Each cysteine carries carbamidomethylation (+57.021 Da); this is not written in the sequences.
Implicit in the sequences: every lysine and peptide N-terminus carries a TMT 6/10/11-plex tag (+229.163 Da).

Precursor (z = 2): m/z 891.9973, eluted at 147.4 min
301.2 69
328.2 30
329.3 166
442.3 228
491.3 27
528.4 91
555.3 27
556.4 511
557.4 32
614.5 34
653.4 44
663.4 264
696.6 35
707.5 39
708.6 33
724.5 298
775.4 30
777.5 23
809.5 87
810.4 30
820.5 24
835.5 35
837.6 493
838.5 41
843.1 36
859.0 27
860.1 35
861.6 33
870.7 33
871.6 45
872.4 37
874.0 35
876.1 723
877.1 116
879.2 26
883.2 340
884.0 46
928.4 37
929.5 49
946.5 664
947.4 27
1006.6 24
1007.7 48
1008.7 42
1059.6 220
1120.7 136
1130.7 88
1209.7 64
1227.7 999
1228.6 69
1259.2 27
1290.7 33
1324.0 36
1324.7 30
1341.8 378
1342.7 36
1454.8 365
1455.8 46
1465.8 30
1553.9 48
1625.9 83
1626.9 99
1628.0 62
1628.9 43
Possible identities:
* VLNPAIGPEGLSGSSR	0.99
Elemental formula: C74[13C]4H132N21[15N]O25; Calculated monoisotopic mass: 1781.9839 Da; Mass error: -2.1 ppm; Cleavages seen: 8 of 15; Source protein: Glucokinase regulatory protein (Gckr, Q07071); Taxon: Rattus norvegicus; Order not fixed by the main ion series: G7-E9, G10-L11, S12-R16
Annotated peaks: 663.4 -> y7 | 946.5 -> y10 | 1059.6 -> y11 | 1130.7 -> y12 | 1227.7 -> y13 | 614.5 -> y13 2+ | 1341.8 -> y14 | 1454.8 -> y15 | 329.3 -> b1 | 442.3 -> b2 | 556.4 -> b3 | 653.4 -> b4 | 724.5 -> b5 | 837.6 -> b6 | 1120.7 -> b9 | 1290.7 -> b11 | 775.4 -> y8-NH3 | 871.6 -> y9-H2O | 929.5 -> y10-NH3 | 1209.7 -> y13-H2O | 1324.7 -> y14-NH3 | 707.5 -> b5-NH3 | 820.5 -> b6-NH3 | 301.2 -> a1 | 528.4 -> a3 | 696.6 -> a5 | 809.5 -> a6 | 883.2 -> parent-H2O 2+ | 557.4 -> b3 M+1 | 838.5 -> b6 M+1 | 947.4 -> y10 M+1 | 1228.6 -> y13 M+1 | 1342.7 -> y14 M+1 | 1455.8 -> y15 M+1

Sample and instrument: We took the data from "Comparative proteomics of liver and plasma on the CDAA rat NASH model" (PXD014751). Material from Rattus norvegicus was analysed. Experimental condition: strain: Han Wistar (RjHan:WI); time: 12 weeks on diet; diet: CDAA and CSAA animals mixed in one TMT plex. The enzyme used for digestion was trypsin. Data were collected with CID fragmentation on Orbitrap Fusion Lumos. Fragment m/z values are accurate only to about 0.5.